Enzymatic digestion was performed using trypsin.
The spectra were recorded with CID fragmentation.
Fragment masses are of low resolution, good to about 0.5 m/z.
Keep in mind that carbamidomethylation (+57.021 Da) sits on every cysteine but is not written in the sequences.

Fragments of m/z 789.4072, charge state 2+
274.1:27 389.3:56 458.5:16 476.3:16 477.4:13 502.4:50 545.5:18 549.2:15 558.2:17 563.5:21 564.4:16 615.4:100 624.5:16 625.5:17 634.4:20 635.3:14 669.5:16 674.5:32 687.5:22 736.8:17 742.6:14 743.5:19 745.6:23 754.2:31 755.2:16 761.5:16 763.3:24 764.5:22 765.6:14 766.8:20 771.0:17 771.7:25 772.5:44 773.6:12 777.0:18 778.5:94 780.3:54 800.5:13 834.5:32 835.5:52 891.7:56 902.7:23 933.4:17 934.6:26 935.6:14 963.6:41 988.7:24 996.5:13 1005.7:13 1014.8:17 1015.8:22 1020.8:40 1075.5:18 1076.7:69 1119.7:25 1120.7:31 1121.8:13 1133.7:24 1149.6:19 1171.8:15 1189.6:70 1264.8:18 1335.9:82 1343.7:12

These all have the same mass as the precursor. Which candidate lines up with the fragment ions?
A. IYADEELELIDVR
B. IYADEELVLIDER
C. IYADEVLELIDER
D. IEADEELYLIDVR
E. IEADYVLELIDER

D

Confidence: 99%
Marked peaks: y3 (389.3) | y4 (502.4) | b5 (558.2) | y5 (615.4) | b6 (687.5) | y6-NH3 (761.5) | y6 (778.5) | parent-H2O²⁺ (780.3) | b7 (800.5) | y7 (891.7) | b8 (963.6) | y8 (1020.8) | b9 (1076.7) | y9 (1149.6) | b10-H2O (1171.8) | b10 (1189.6) | y10 (1264.8) | y11 (1335.9)